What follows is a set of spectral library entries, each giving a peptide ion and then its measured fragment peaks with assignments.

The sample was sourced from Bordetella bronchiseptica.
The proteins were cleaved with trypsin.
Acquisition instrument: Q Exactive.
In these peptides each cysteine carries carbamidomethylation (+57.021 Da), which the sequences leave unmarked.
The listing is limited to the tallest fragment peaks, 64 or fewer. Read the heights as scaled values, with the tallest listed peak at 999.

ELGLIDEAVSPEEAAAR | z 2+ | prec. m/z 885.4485
mass=101.071 | h=126;
mass=102.056 | h=98 | assignment=a1;
mass=104.381 | h=59;
mass=104.388 | h=61;
mass=110.072 | h=285;
mass=120.081 | h=280;
mass=129.102 | h=318;
mass=136.076 | h=228;
mass=143.118 | h=175 | assignment=int LG-CO;
mass=147.113 | h=123;
mass=169.098 | h=73;
mass=171.113 | h=124 | assignment=int LG;
mass=173.092 | h=61;
mass=175.119 | h=322 | assignment=y1;
mass=183.112 | h=70;
mass=183.150 | h=66;
mass=185.130 | h=73;
mass=185.165 | h=60;
mass=187.072 | h=58;
mass=187.144 | h=71;
mass=189.124 | h=79;
mass=197.129 | h=146;
mass=199.181 | h=137 | assignment=int LI-CO;
mass=201.124 | h=95 | assignment=int ID-CO;
mass=212.103 | h=99;
mass=215.139 | h=278 | assignment=a2;
mass=216.098 | h=95;
mass=225.123 | h=279 | assignment=b2-H2O;
mass=227.175 | h=67 | assignment=int LI;
mass=228.134 | h=59;
mass=229.118 | h=83 | assignment=int ID;
mass=243.134 | h=171 | assignment=b2;
mass=245.076 | h=77 | assignment=int DE;
mass=246.156 | h=58 | assignment=y2;
mass=254.149 | h=191;
mass=260.196 | h=97;
mass=282.144 | h=143 | assignment=b3-H2O;
mass=284.197 | h=130 | assignment=int LGL;
mass=300.156 | h=541 | assignment=b3;
mass=311.169 | h=68;
mass=316.114 | h=97 | assignment=int DEA;
mass=317.193 | h=61 | assignment=y3;
mass=354.140 | h=115;
mass=367.236 | h=303;
mass=385.245 | h=274 | assignment=a4;
mass=388.228 | h=114 | assignment=y4;
mass=395.230 | h=189 | assignment=b4-H2O;
mass=399.222 | h=60 | assignment=int GLID;
mass=413.241 | h=222 | assignment=b4;
mass=417.554 | h=57;
mass=480.318 | h=65;
mass=498.327 | h=60;
mass=508.311 | h=98 | assignment=b5-H2O;
mass=517.270 | h=89 | assignment=y5;
mass=743.369 | h=540 | assignment=y7;
mass=830.399 | h=999 | assignment=y8;
mass=929.468 | h=531 | assignment=y9;
mass=991.503 | h=63;
mass=1000.509 | h=480 | assignment=y10;
mass=1111.547 | h=79 | assignment=y11-H2O;
mass=1129.549 | h=300 | assignment=y11;
mass=1131.526 | h=63;
mass=1244.577 | h=777 | assignment=y12;
mass=1357.663 | h=437 | assignment=y13
Confidence: 0.99

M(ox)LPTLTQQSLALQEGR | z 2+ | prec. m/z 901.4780
mass=101.071 | h=318 | assignment=Q immonium;
mass=104.358 | h=273;
mass=110.072 | h=409;
mass=119.049 | h=138;
mass=120.081 | h=745;
mass=129.066 | h=108;
mass=129.102 | h=999;
mass=130.086 | h=143;
mass=136.076 | h=566;
mass=141.102 | h=137;
mass=147.113 | h=320;
mass=155.081 | h=134;
mass=157.133 | h=143;
mass=159.092 | h=191;
mass=169.061 | h=177;
mass=169.133 | h=307;
mass=171.113 | h=166;
mass=175.119 | h=541 | assignment=y1;
mass=181.097 | h=214;
mass=183.112 | h=120;
mass=183.150 | h=161;
mass=185.129 | h=200;
mass=185.165 | h=147;
mass=186.088 | h=661;
mass=197.127 | h=120 | assignment=b2-CH4SO;
mass=199.108 | h=175;
mass=200.140 | h=146;
mass=201.123 | h=213;
mass=213.160 | h=161;
mass=215.139 | h=161;
mass=228.134 | h=128;
mass=231.115 | h=189;
mass=232.141 | h=147 | assignment=y2;
mass=233.131 | h=771 | assignment=a2;
mass=234.144 | h=227;
mass=242.149 | h=130;
mass=244.166 | h=123;
mass=257.124 | h=135;
mass=261.126 | h=195 | assignment=b2;
mass=285.156 | h=335;
mass=294.181 | h=210 | assignment=b3-CH4SO;
mass=302.149 | h=133;
mass=312.191 | h=131 | assignment=int LPT;
mass=347.228 | h=120;
mass=404.164 | h=109;
mass=417.435 | h=196;
mass=487.266 | h=215;
mass=489.245 | h=116 | assignment=y4;
mass=603.331 | h=127;
mass=639.368 | h=119;
mass=673.359 | h=219 | assignment=b6;
mass=689.337 | h=110;
mass=771.420 | h=113 | assignment=y14(2+);
mass=873.474 | h=217 | assignment=y8;
mass=1001.528 | h=207 | assignment=y9;
mass=1112.582 | h=116 | assignment=b10-NH3;
mass=1129.594 | h=278 | assignment=b10;
mass=1203.667 | h=103;
mass=1230.640 | h=459 | assignment=y11;
mass=1343.702 | h=180 | assignment=y12;
mass=1344.677 | h=125;
mass=1444.797 | h=122 | assignment=y13;
mass=1541.828 | h=335 | assignment=y14;
mass=1841.909 | h=128
Confidence: 0.99

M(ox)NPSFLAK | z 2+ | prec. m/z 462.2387
mass=101.071 | h=177;
mass=104.549 | h=232;
mass=104.561 | h=96;
mass=110.072 | h=783;
mass=112.087 | h=106;
mass=115.087 | h=233;
mass=116.071 | h=93;
mass=120.081 | h=880 | assignment=F immonium;
mass=127.087 | h=120;
mass=129.066 | h=115;
mass=129.103 | h=999 | assignment=y1-H2O;
mass=130.087 | h=577 | assignment=y1-NH3;
mass=131.081 | h=109;
mass=136.076 | h=379;
mass=143.081 | h=219;
mass=143.118 | h=215;
mass=147.113 | h=554 | assignment=y1;
mass=153.066 | h=258;
mass=157.098 | h=88;
mass=157.134 | h=175;
mass=158.092 | h=194;
mass=159.077 | h=114;
mass=167.055 | h=114;
mass=167.081 | h=144;
mass=169.098 | h=89;
mass=169.134 | h=128;
mass=173.129 | h=114;
mass=175.119 | h=493;
mass=177.102 | h=90;
mass=181.061 | h=217;
mass=183.114 | h=90;
mass=185.092 | h=123;
mass=185.129 | h=107;
mass=186.123 | h=96;
mass=198.088 | h=142 | assignment=b2-CH4SO;
mass=204.135 | h=169;
mass=207.113 | h=267;
mass=217.065 | h=533;
mass=218.150 | h=244 | assignment=y2;
mass=233.131 | h=91;
mass=262.086 | h=133 | assignment=b2;
mass=292.129 | h=90;
mass=301.845 | h=88;
mass=305.181 | h=129;
mass=314.150 | h=86 | assignment=int PSF-H2O;
mass=331.232 | h=135 | assignment=y3;
mass=332.161 | h=204 | assignment=int PSF;
mass=348.190 | h=94;
mass=359.030 | h=524;
mass=417.247 | h=97;
mass=418.205 | h=164;
mass=429.090 | h=106;
mass=445.244 | h=98 | assignment=int PSFL;
mass=513.277 | h=155;
mass=516.279 | h=86 | assignment=int PSFLA;
mass=546.231 | h=97;
mass=565.333 | h=140 | assignment=y5;
mass=573.093 | h=85;
mass=577.276 | h=111;
mass=584.339 | h=100;
mass=589.293 | h=157;
mass=662.382 | h=217 | assignment=y6;
mass=683.293 | h=100;
mass=683.412 | h=121
Confidence: 0.99